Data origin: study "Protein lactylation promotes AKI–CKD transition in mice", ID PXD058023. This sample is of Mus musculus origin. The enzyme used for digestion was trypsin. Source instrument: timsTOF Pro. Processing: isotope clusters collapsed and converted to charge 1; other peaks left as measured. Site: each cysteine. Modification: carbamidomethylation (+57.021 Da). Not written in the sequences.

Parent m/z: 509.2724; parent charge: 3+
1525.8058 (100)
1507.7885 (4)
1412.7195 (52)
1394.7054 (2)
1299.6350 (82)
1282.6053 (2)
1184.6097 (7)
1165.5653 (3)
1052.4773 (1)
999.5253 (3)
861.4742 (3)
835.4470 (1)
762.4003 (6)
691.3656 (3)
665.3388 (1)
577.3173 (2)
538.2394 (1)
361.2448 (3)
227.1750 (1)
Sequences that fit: {"ILDWHVANTDK(hib)K": "90%"}
Mods: hydroxyisobutyrylation on K11 | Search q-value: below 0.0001 | Order not shown by the fragments: W4-H5, T9-D10, K11-K12
Peak annotations:
1525.8058 (100) prec+
1507.7885 (4) ?
1412.7195 (52) y11+
1394.7054 (2) y11-H2O+
1299.6350 (82) y10+
1282.6053 (2) y10-NH3+
1184.6097 (7) y9+
1165.5653 (3) b10+
1052.4773 (1) ?
999.5253 (3) ?
861.4742 (3) y7+
835.4470 (1) b7+
762.4003 (6) y6+
691.3656 (3) y5+
665.3388 (1) b5+
577.3173 (2) y4+
538.2394 (1) internal-DWHV
361.2448 (3) y2+
227.1750 (1) b2+